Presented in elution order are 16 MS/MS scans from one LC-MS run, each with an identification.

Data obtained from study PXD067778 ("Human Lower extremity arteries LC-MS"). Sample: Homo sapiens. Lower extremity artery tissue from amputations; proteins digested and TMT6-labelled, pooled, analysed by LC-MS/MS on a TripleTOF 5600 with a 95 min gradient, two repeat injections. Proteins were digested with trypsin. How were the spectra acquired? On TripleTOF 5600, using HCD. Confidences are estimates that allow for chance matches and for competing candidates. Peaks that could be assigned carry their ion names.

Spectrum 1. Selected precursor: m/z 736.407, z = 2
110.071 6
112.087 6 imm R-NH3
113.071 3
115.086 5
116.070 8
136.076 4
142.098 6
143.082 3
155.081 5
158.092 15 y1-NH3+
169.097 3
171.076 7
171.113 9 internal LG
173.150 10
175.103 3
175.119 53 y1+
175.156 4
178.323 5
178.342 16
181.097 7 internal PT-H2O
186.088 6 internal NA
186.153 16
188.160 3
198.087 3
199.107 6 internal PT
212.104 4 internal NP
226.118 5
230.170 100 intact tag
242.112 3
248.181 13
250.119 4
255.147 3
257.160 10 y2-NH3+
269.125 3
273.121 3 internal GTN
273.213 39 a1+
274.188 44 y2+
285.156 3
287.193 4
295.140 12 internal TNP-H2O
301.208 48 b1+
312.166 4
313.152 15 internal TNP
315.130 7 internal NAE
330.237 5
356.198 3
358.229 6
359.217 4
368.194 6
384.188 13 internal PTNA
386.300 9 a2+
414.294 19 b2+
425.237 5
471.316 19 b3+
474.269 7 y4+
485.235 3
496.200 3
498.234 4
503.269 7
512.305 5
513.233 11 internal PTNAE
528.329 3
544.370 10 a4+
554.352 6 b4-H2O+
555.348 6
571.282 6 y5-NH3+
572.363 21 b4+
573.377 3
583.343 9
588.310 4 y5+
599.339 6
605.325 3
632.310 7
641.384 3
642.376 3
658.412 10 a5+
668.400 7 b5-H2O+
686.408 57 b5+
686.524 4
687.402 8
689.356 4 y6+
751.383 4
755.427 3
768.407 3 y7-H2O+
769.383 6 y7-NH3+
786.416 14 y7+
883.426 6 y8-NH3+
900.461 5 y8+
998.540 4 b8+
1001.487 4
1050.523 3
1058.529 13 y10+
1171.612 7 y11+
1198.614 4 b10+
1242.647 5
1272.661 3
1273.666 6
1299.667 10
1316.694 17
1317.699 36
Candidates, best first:
1. [TMT6plex]-ALGTNPTNAEVR (very high)
Matched intensity: 65%

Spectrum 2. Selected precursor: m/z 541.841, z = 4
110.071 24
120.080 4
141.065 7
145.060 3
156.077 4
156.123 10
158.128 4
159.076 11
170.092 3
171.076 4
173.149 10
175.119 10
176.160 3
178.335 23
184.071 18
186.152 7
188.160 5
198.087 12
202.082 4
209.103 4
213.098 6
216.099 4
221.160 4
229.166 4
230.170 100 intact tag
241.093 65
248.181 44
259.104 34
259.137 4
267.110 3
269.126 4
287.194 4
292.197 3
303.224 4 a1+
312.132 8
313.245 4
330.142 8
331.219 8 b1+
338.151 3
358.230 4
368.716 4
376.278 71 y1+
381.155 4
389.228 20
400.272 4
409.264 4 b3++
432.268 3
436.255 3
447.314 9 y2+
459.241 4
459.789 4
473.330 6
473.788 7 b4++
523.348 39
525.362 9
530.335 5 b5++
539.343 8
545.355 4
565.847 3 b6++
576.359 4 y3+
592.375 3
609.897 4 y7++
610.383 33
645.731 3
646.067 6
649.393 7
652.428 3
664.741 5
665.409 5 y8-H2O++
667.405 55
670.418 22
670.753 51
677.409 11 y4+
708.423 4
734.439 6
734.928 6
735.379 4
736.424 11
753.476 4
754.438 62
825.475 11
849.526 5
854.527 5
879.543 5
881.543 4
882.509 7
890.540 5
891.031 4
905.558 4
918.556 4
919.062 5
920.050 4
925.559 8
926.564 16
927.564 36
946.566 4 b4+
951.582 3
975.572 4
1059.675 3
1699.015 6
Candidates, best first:
1. [TMT6plex]-TK[TMT6plex]EELAK[TMT6plex]TEAK[TMT6plex] (high)
Matched intensity: 21%

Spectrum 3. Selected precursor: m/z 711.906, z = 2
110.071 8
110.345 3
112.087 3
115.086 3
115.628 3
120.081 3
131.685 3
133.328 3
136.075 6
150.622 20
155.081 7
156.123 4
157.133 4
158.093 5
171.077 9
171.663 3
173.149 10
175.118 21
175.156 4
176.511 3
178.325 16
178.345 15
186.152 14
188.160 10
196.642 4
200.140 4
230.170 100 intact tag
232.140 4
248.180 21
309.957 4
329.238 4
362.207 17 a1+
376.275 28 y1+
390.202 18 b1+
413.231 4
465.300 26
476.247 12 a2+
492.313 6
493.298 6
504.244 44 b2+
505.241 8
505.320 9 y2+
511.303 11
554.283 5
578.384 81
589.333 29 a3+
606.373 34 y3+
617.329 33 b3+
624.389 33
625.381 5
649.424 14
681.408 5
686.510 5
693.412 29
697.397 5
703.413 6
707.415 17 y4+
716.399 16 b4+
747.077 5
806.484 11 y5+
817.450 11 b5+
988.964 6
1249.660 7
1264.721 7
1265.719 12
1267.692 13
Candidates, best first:
1. [TMT6plex]-C[Carbamidomethyl]NIVTTEK[TMT6plex] (very high)
Matched intensity: 42%

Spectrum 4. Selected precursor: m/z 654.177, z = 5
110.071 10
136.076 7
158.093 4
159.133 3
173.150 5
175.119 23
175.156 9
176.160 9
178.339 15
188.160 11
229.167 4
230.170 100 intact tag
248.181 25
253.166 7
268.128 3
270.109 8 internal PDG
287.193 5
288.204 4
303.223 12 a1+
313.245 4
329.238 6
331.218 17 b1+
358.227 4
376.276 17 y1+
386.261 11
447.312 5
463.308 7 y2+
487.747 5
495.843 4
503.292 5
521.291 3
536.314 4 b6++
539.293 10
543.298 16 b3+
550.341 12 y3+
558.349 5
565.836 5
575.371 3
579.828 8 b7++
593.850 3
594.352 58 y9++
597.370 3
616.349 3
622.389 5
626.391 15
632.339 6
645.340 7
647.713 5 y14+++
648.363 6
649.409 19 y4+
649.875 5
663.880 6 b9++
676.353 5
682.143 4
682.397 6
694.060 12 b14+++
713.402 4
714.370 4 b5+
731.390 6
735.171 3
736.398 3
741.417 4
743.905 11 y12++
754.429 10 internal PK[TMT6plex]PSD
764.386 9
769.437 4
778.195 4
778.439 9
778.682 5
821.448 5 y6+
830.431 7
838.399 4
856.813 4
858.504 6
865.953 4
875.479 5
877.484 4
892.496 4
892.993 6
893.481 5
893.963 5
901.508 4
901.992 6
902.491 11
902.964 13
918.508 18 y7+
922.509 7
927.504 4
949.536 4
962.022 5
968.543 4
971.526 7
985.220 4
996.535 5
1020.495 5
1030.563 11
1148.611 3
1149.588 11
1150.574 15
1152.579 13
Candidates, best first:
1. [TMT6plex]-TPDGNK[TMT6plex]SPAPK[TMT6plex]PSDLRPGDVSSK[TMT6plex] (very high)
Matched intensity: 40%

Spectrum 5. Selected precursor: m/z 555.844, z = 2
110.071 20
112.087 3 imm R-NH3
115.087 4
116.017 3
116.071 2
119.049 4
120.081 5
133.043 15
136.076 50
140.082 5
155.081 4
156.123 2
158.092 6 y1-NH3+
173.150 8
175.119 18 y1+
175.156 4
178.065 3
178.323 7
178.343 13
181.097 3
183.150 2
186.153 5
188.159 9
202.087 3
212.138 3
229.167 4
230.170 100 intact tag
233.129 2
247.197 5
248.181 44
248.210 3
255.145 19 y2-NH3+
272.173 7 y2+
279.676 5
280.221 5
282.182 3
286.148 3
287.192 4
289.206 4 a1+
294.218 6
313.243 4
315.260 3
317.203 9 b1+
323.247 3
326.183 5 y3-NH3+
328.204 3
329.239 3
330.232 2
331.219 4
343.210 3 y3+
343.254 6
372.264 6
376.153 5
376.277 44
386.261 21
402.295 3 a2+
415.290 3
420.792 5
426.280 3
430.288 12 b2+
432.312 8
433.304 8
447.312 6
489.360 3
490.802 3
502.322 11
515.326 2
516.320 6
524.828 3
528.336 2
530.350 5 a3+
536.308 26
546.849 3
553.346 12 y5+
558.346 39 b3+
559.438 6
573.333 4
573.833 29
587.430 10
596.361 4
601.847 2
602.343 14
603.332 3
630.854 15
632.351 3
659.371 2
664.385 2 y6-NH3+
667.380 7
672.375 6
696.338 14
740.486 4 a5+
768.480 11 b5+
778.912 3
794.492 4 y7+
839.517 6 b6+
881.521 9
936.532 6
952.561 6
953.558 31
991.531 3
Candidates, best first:
1. [TMT6plex]-SLQPLAPR (very high)
Matched intensity: 30%

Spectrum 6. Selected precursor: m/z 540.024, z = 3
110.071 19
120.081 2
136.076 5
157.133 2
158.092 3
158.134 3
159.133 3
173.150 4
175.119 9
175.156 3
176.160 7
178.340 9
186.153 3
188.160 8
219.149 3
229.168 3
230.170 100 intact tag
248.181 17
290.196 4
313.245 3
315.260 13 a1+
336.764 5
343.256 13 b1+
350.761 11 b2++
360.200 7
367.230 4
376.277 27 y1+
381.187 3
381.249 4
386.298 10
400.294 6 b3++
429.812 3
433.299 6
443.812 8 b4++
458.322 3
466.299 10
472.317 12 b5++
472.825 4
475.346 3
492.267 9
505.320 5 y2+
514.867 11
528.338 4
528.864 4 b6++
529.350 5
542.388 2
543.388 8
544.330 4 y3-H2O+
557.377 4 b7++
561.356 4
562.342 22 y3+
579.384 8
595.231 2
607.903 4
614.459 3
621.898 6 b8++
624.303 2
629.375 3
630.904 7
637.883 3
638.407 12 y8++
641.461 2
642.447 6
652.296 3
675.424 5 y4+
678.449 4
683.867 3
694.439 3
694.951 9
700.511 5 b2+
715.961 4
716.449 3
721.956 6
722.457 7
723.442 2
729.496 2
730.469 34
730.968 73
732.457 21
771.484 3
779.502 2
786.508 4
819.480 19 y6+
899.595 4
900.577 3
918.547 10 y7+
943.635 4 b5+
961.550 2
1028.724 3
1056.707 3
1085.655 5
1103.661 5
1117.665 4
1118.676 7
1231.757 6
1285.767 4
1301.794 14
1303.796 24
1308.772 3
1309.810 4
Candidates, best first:
1. [TMT6plex]-IK[TMT6plex]VSGLGEK[TMT6plex] (very high)
Matched intensity: 35%

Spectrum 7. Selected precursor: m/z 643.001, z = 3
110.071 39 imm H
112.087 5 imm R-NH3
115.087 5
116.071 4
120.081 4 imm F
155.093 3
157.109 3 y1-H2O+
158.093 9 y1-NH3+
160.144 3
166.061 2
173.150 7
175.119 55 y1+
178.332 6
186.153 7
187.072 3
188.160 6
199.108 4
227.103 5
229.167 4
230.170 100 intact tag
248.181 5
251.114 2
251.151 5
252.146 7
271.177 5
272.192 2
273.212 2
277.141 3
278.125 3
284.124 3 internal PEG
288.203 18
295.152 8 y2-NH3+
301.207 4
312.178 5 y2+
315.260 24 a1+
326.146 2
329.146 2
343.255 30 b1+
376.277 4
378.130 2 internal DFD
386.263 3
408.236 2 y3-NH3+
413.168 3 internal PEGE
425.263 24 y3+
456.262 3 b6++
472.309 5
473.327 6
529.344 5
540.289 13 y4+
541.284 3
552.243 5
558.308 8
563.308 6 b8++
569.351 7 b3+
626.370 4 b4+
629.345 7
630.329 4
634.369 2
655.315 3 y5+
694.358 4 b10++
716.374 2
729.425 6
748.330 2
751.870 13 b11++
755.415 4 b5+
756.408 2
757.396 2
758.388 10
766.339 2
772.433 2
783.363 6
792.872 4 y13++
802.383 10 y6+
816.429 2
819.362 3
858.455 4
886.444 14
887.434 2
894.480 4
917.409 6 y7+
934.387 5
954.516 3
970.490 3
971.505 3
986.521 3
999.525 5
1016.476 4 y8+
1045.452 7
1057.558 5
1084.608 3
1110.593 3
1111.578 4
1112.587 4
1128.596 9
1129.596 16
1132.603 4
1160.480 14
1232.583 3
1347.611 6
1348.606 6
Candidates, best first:
1. [TMT6plex]-IPEGERVDFDDIHR (very high)
Matched intensity: 54%
Another precursor seems to contribute: [TMT6plex]-AQEAEQLLR (2+, m/z 643.87): y2+ 288.203, y4+ 529.344, b3+ 558.308, b4+ 629.345, y6+ 729.425, b5+ 758.388, b6+ 886.444, y8+ 986.521

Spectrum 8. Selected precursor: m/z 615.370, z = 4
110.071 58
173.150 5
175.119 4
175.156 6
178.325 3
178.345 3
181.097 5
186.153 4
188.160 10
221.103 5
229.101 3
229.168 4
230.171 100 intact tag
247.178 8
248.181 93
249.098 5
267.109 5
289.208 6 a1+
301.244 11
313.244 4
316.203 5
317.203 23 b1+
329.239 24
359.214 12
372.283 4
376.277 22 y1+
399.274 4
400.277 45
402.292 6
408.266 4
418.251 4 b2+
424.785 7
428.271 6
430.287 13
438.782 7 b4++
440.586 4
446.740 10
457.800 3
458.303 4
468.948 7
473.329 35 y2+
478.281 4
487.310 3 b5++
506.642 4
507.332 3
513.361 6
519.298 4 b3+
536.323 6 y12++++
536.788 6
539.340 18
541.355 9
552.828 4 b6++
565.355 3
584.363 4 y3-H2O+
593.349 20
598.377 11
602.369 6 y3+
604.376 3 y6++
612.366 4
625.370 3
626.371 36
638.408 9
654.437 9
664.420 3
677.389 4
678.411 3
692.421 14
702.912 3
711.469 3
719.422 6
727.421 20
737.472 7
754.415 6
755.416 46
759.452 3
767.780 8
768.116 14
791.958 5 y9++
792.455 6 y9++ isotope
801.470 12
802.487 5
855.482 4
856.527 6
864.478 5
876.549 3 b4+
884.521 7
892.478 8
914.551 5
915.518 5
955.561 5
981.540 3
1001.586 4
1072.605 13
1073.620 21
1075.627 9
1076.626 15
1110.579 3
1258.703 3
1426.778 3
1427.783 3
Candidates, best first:
1. [TMT6plex]-STTK[TMT6plex]PMFTFK[TMT6plex]EPK[TMT6plex] (very high)
Matched intensity: 23%

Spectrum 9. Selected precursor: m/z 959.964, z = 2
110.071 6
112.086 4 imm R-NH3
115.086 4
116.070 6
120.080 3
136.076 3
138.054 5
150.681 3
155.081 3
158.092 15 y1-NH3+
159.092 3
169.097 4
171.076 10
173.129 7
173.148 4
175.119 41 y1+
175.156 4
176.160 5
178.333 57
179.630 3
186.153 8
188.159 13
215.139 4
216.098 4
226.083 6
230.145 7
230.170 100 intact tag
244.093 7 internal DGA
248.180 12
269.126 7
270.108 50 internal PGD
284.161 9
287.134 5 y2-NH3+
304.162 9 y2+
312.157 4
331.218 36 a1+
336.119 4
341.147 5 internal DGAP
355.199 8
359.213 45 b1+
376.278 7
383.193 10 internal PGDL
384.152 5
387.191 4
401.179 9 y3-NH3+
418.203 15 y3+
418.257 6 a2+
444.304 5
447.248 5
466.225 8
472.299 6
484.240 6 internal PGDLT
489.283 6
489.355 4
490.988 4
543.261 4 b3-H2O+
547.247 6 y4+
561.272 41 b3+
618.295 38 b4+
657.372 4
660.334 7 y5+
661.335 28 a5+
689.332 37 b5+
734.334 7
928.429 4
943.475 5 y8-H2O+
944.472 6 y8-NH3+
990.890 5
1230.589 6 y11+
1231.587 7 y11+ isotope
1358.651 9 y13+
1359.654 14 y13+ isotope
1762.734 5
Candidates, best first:
1. [TMT6plex]-ESDGAPGDLTSLENER (very high)
Matched intensity: 66%

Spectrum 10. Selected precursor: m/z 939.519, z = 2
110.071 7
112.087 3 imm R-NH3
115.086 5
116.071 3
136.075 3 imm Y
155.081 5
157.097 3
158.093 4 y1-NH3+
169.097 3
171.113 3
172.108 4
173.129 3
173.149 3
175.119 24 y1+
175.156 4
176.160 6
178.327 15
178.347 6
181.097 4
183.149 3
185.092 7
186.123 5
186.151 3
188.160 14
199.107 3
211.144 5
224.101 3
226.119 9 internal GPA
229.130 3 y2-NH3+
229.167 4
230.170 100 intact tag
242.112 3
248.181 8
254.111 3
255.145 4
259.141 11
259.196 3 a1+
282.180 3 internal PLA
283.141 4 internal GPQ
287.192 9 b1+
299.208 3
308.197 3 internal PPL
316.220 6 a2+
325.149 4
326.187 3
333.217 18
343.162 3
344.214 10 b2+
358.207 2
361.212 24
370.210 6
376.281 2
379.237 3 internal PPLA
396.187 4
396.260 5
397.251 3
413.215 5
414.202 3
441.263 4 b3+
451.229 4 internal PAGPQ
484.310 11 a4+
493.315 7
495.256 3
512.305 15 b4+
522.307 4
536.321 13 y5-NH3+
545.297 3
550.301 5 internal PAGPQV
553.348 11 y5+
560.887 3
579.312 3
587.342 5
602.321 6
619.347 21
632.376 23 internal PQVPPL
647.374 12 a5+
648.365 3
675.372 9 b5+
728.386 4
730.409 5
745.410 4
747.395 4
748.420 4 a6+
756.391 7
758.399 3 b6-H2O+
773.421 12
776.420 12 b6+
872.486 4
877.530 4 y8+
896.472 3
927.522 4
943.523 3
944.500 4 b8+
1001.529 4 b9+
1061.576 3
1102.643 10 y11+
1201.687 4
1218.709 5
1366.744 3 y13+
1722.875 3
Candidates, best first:
1. [TMT6plex]-GGPAYTPAGPQVPPLAR (high)
Matched intensity: 49%

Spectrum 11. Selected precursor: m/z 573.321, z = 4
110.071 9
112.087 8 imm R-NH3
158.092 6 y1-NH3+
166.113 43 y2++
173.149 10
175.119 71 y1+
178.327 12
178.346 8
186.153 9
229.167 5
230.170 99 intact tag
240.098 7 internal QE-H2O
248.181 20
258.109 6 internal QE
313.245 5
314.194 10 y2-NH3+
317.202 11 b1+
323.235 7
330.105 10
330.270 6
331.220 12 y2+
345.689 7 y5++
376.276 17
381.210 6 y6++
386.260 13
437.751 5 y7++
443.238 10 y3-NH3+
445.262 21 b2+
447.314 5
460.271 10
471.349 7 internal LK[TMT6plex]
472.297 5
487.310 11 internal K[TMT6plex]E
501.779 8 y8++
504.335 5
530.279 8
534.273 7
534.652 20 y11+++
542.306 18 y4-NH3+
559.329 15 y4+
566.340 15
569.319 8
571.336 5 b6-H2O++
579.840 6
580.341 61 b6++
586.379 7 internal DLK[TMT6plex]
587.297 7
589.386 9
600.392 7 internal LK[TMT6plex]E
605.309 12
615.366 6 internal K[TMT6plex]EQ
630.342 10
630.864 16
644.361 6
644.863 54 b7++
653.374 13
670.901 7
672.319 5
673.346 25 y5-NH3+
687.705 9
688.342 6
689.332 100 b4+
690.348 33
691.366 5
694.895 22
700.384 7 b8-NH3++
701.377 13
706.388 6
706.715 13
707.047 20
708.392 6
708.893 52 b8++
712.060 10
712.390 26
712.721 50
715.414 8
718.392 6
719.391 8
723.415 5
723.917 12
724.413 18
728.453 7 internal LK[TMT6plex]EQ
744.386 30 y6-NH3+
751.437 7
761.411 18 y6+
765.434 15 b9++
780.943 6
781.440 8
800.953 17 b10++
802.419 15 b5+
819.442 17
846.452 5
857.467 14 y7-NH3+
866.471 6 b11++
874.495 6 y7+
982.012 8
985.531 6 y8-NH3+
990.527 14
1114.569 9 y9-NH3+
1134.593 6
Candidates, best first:
1. [TMT6plex]-SQEDLK[TMT6plex]EQLAMVERR (very high)
Matched intensity: 58%

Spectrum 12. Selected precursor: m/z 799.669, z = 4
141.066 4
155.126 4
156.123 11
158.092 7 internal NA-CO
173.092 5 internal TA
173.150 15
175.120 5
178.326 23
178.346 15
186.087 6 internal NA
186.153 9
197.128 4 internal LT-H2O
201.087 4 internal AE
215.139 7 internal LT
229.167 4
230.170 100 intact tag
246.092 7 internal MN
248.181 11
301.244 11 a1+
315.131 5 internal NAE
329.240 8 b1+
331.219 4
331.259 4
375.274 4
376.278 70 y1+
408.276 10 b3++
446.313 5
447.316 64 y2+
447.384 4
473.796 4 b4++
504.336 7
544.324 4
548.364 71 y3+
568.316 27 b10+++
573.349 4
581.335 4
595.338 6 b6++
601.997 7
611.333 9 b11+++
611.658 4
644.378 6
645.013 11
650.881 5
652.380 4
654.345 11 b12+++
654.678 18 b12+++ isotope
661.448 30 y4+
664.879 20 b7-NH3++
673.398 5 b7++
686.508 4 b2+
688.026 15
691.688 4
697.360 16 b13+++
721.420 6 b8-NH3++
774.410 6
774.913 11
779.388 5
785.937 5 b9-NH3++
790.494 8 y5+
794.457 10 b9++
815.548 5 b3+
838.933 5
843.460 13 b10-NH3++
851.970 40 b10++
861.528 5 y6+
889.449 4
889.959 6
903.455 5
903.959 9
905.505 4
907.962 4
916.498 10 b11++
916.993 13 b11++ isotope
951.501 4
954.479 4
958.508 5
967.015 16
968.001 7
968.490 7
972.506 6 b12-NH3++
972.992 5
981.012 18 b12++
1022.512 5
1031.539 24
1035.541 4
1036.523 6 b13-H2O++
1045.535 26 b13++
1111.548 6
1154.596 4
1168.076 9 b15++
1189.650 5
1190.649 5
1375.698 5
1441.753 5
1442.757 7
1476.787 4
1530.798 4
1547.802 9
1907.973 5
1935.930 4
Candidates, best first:
1. [TMT6plex]-VK[TMT6plex]EMNERLEDEEEMNAELTAK[TMT6plex] (very high)
Matched intensity: 64%

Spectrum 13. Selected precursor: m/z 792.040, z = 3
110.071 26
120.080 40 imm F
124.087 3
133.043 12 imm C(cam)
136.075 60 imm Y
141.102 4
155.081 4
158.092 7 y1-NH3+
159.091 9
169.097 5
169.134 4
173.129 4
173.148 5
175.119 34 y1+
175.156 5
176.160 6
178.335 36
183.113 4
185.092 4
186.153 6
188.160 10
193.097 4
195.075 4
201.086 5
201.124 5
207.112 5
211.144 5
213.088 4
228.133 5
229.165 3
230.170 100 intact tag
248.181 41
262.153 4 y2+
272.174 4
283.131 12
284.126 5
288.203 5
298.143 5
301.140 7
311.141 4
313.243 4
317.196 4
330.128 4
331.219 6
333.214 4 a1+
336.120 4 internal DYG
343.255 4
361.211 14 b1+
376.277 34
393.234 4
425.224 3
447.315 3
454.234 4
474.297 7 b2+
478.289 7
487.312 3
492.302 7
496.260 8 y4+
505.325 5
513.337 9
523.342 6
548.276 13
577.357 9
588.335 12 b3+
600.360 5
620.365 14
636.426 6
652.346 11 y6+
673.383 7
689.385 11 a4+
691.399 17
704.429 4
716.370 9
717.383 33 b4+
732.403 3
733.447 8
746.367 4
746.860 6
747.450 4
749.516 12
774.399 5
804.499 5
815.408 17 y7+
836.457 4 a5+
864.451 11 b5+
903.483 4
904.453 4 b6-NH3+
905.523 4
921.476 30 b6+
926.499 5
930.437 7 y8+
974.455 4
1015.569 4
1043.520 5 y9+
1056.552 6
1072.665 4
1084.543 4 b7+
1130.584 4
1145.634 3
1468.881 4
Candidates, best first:
1. [TMT6plex]-MINEFGYC[Carbamidomethyl]SLDYGVAYSR (very high)
Matched intensity: 45%

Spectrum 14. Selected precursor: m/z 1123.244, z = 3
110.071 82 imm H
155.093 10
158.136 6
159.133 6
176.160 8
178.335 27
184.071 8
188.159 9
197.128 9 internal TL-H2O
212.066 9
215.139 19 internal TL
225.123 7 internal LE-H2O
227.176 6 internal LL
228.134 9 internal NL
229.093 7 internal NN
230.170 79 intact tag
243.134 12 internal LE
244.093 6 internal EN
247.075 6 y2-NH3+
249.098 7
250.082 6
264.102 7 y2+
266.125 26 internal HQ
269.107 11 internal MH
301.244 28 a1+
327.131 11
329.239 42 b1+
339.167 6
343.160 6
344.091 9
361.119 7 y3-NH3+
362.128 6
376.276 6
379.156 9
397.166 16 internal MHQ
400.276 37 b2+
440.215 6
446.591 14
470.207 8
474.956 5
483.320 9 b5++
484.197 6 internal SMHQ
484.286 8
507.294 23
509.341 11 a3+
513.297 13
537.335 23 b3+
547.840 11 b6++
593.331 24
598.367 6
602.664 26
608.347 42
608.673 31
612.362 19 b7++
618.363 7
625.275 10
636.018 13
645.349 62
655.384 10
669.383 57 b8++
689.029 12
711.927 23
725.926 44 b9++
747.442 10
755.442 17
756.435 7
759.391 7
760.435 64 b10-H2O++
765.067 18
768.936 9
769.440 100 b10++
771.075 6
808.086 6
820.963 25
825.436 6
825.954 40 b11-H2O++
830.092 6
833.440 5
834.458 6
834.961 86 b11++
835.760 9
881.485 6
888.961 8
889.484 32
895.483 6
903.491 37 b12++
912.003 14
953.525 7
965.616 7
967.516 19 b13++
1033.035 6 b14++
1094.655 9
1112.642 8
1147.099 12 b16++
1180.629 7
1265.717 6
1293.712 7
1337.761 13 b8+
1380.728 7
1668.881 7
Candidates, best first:
1. [TMT6plex]-VAHAK[TMT6plex]EENLSMHQMLDQTLLELNNM (very high)
Matched intensity: 56%

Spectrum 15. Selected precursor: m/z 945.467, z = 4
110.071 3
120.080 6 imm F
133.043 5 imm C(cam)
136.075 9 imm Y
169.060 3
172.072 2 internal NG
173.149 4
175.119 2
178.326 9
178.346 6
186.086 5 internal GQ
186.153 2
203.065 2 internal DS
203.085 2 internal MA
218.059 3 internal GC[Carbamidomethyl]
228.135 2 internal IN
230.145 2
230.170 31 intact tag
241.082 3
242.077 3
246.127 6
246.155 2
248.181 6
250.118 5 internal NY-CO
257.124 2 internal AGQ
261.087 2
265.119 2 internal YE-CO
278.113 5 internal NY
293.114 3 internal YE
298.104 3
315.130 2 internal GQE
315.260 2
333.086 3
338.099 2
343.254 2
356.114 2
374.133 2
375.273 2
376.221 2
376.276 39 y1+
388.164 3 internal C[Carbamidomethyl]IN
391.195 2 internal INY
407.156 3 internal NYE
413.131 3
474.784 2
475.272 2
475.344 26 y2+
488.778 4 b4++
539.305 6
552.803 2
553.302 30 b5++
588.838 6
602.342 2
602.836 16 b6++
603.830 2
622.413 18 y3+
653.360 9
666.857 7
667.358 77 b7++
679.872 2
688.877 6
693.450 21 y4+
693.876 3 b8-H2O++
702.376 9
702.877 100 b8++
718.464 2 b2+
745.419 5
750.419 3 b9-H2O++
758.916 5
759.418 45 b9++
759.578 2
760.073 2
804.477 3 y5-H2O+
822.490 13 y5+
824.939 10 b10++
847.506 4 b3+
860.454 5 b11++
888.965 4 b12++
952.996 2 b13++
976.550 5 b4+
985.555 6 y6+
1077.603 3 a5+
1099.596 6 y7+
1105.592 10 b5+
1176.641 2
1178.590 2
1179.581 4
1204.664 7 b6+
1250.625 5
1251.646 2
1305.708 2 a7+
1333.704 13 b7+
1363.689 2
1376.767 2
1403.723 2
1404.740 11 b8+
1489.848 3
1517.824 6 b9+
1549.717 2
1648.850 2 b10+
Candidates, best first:
1. [TMT6plex]-MK[TMT6plex]EEEVEALMAGQEDSNGC[Carbamidomethyl]INYEAFVK[TMT6plex] (very high)
Matched intensity: 78%

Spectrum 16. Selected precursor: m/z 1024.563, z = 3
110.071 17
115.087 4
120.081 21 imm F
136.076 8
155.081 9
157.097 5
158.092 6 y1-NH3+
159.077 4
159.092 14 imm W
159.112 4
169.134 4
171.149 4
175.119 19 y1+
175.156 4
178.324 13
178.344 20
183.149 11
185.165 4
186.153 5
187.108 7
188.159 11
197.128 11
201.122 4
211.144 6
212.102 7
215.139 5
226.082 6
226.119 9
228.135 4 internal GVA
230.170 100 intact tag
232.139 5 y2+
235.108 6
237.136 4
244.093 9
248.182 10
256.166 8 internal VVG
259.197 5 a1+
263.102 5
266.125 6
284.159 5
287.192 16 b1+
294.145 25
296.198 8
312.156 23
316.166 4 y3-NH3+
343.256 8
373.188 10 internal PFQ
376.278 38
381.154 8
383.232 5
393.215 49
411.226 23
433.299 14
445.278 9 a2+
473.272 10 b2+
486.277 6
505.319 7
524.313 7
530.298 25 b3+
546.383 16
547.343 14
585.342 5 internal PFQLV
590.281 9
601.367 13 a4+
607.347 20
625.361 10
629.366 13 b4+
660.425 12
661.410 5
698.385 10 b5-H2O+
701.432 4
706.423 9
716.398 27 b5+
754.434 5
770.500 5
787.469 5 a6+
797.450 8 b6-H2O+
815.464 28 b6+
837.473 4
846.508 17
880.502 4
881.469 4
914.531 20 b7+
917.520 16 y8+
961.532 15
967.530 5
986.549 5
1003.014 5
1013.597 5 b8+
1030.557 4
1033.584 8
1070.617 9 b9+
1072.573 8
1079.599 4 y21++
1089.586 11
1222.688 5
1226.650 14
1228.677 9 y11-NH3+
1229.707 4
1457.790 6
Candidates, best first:
1. [TMT6plex]-GWGVSVVVGVAASGEEIATRPFQLVTGR (high)
Matched intensity: 39%